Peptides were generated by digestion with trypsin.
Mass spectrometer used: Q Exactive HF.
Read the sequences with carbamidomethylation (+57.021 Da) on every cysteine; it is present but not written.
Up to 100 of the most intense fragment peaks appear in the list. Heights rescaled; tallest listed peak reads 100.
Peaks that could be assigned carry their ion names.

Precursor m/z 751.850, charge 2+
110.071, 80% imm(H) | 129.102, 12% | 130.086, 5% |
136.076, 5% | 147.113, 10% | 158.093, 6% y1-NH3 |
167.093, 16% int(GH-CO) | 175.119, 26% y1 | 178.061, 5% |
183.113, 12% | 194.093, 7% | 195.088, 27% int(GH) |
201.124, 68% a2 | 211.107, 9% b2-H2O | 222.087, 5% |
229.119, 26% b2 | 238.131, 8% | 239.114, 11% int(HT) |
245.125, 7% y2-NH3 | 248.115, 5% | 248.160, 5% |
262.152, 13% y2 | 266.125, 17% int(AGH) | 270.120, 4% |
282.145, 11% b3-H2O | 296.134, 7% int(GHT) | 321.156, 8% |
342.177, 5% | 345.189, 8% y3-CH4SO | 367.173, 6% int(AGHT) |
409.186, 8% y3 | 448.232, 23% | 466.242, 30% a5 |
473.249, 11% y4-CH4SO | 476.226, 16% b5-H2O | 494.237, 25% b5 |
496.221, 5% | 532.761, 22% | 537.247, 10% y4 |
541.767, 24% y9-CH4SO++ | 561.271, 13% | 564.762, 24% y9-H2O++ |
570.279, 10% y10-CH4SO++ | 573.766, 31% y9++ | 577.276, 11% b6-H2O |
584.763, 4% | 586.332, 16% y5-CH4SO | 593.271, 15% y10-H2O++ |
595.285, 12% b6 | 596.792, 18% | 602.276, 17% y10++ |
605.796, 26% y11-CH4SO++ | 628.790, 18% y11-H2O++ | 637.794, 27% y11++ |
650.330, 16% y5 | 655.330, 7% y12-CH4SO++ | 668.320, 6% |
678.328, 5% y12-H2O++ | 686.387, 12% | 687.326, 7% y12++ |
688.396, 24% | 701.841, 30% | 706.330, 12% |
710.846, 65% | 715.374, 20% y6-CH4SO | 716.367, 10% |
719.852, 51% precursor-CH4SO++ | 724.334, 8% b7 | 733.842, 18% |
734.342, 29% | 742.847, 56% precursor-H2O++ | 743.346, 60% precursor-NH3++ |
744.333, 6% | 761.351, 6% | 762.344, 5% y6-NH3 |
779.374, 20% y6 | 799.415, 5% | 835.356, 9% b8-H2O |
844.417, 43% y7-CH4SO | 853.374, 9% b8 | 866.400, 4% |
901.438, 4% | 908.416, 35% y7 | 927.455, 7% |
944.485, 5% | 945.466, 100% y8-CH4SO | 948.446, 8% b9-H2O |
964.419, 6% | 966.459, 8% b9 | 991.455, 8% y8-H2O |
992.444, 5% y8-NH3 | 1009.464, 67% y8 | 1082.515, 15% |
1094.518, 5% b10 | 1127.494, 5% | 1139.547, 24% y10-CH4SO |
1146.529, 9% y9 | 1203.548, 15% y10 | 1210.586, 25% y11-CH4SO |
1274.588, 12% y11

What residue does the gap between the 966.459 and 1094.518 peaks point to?
The step is 128.059; glutamine (Q) has residue mass 128.059 and matches it.

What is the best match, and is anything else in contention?
EVAGHTEQ(deam)LQM(ox)SR, firm, 99%

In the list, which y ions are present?
y1, y2, y3, y4, y5, y6, y7, y8, y9, y10, y11 and y12.